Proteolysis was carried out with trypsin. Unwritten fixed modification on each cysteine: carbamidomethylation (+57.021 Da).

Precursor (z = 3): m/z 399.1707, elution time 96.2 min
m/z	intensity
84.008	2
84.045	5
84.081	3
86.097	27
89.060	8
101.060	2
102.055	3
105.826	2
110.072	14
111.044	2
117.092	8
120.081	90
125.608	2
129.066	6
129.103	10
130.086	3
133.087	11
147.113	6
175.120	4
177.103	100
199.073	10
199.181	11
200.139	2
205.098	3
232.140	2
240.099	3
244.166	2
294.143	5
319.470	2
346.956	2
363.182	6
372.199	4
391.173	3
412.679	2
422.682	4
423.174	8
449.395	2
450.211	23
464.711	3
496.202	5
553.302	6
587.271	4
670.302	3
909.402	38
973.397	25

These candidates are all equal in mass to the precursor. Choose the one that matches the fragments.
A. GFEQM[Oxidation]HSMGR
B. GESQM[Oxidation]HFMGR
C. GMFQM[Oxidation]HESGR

A; GFEQM[Oxidation]HSMGR. Matched ions (b and y): 8 for A, 3 for B and 2 for C.

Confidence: 0.99
Labelled peaks: y1 = 175.120, y2 = 232.140, y3 = 363.182, y4 = 450.211, y5 = 587.271, y5 2+ = 294.143, y8 2+ = 496.202, b2 = 205.098, y7-H2O 2+ = 422.682, y7-NH3 2+ = 423.174, y8-H2O = 973.397, a2 = 177.103, immonium E-H2O = 84.045, immonium E = 102.055, immonium H = 110.072, immonium F = 120.081